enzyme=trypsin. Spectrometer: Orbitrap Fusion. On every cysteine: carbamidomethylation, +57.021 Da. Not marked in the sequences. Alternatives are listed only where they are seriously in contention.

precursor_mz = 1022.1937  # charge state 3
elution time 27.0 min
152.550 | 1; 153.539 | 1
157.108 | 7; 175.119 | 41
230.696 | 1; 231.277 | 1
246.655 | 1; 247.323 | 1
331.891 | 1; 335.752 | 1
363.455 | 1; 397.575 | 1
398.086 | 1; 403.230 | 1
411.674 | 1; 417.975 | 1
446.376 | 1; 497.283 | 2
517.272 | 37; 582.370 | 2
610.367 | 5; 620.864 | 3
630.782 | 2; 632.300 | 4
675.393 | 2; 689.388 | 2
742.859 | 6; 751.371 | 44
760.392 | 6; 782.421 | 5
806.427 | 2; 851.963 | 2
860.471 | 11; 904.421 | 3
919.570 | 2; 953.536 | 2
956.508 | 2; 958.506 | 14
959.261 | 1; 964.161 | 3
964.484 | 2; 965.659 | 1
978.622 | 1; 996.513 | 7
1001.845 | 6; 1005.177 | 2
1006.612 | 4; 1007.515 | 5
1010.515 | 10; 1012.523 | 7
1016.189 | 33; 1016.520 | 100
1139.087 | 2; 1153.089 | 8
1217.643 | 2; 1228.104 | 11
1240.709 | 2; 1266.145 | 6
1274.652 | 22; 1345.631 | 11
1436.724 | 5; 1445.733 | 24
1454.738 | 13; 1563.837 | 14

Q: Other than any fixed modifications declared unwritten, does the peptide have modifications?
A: No reportable modification.

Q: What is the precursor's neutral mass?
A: It is 3063.559 Da, since (m/z − 1.00728) × 3 gives that value.

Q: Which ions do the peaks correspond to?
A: y1 +R at 175.119, y3 +ID at 403.230, y4 +N at 517.272, y5 +D at 632.300, y6 +K at 760.392, y12 at 1345.631, y13²⁺ +R at 751.371, y22²⁺ at 1228.104, y27²⁺ at 1454.738, b5 at 497.283, b6 +I at 610.367, b9 +PIV at 919.570, b10 +S at 1006.612, b12 +PH at 1240.709, b12²⁺ at 620.864, b13²⁺ +H at 689.388, b15 +AD at 1563.837, b15²⁺ at 782.421, b16²⁺ +R at 860.471, b22²⁺ at 1153.089, b24²⁺ +KD at 1274.652, b27²⁺ +NID at 1445.733, y1-H2O at 157.108, y13-NH3²⁺ at 742.859, y16-NH3²⁺ at 904.421, b16-NH3²⁺ at 851.963, b24-NH3²⁺ at 1266.145, b27-H2O²⁺ at 1436.724, a6 at 582.370, p-H2O³⁺ at 1016.189, p-NH3³⁺ at 1016.520

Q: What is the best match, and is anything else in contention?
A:
- RPTAAIPIVSPHHADRPANSSEKDNIDR [99%]

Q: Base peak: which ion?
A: m/z 1016.520 = p-NH3³⁺; the whole peptide after loss of ammonia.

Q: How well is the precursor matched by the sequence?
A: The expected m/z is 1022.1939, making the error -0.2 ppm.

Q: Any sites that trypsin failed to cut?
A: 1 missed: after K23.